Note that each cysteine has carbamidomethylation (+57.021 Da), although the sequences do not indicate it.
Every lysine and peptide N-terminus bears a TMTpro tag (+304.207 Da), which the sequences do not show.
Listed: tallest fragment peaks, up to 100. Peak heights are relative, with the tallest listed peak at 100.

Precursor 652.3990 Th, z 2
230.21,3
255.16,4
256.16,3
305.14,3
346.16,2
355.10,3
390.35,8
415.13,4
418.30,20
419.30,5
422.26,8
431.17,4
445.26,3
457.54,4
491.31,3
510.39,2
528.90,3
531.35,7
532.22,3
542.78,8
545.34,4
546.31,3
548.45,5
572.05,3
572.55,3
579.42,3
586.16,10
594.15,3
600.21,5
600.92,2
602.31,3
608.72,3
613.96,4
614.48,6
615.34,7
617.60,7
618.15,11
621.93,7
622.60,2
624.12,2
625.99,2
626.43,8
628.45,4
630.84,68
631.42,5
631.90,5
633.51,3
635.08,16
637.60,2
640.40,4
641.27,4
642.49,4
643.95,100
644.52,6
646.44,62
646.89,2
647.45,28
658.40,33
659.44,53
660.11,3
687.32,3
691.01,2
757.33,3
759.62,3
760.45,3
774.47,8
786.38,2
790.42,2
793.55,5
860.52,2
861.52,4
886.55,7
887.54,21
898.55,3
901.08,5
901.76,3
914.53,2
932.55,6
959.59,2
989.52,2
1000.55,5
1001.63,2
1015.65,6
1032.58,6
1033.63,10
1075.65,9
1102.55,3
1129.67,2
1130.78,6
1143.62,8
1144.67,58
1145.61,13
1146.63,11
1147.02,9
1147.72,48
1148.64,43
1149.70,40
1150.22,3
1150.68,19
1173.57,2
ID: LIDLTATPR
Assignment confidence: 99%
Next best: none
PTMs: only the fixed ones
Precursor mass error: +0.2 ppm
From protein: Transcriptional regulator, TetR family (KY5_2384, A0A291Q721)
Position in protein: 197-205
Taxon: Streptomyces formicae
Marked peaks: 545.34 is y5, 658.40 is y6 +L, 886.55 is y8 +ID, 418.30 is b1 +L, 531.35 is b2 +I, 646.44 is b3 +D, 759.62 is b4 +L, 860.52 is b5 +T, 1032.58 is b7 +AT, 1129.67 is b8 +P, 255.16 is y2-NH3, 640.40 is y6-H2O, 628.45 is b3-H2O, 390.35 is a1, 419.30 is b1 M+1, 532.22 is b2 M+1

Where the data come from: Species: Streptomyces formicae. The digestion used trypsin. Instrument and fragmentation method: Orbitrap Eclipse, CID. Fragment masses are of low resolution, good to about 0.5 m/z.